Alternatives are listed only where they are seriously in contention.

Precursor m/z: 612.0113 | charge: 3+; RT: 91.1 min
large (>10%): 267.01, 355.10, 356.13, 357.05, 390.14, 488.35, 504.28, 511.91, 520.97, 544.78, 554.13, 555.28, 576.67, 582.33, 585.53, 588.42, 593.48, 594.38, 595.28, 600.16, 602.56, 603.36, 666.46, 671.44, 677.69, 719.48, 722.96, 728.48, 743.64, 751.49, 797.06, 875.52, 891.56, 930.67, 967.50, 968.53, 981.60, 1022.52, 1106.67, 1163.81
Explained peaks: y4 (390.14) | y7 +PAL (671.44) | y8 +G (728.48) | y16^2 (797.06) | b3 +[+57.0215]-AII (355.10) | b10 (1106.67) | b10^2 (554.13) | b11 +G (1163.81) | b11^2 (582.33) | b13^2 +PA (666.46) | b14^2 +L (722.96) | b15^2 +G (751.49) | b10-H2O^2 (544.78)
Candidates:
* [+57.0215]-AIIAIHDTTLGPALGGTR	35%

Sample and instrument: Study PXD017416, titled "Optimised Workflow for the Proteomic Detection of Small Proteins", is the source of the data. Organism of origin: Bacillus subtilis subsp. subtilis str. 168. The sample: strain: 168 trp+; material: cells; extract: trypsin digest; method: LTQ Orbitrap Elite, CID. Digested with trypsin. Fragmentation method: CID. Fragment masses are of low resolution, good to about 0.5 m/z.